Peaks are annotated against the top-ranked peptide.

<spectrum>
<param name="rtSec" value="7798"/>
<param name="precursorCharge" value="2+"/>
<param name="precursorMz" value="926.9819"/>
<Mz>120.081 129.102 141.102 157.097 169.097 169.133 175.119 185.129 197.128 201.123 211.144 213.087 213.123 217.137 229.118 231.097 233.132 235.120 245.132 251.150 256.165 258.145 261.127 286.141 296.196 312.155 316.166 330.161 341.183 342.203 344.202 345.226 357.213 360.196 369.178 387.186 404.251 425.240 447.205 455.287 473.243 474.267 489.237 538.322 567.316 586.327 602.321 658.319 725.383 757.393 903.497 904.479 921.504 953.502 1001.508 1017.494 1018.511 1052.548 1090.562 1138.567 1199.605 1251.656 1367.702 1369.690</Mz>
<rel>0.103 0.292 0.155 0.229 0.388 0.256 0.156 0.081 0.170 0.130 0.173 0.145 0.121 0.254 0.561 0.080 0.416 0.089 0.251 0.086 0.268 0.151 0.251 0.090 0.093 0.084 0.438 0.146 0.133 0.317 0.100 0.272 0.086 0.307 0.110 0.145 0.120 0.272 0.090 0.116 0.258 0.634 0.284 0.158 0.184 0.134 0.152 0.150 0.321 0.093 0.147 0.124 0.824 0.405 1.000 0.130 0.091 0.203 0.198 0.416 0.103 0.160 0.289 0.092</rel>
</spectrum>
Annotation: y4 at 404.251; y5 at 567.316; y7 at 725.383; y9 at 921.504; y10 at 1052.548; y11 at 1199.605; y13 at 1367.702; b2 at 157.097; b3 at 256.165; y9-H2O at 903.497; y9-NH3 at 904.479; a2 at 129.102; internal-VGT at 258.145; internal-PAF at 316.166; internal-PAFM at 447.205; immonium F at 120.081
First choice: GVVETPAFMPVGTYGTVK
Chance of being right: 98%
Error: +2.8 ppm; Share of listed intensity explained: 27%; Bond coverage: 9 of 17; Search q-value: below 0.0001; Taxon: Proteus mirabilis; Measured neutral mass: 1851.949 Da; Order not shown by the fragments: G1-V2, E4-T5, P6-A7, P10-V11, G12-T13, G15-K18

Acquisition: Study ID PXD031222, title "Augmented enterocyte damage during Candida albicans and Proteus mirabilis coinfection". The study covers Candida albicans and Proteus mirabilis HI4320. Recorded for this sample: strain: HI4320; medium: KBM cell culture medium; treatment: none (unconditioned medium); time: 5 h. Digestion of the proteins employed trypsin. Acquisition was done on Q Exactive HF.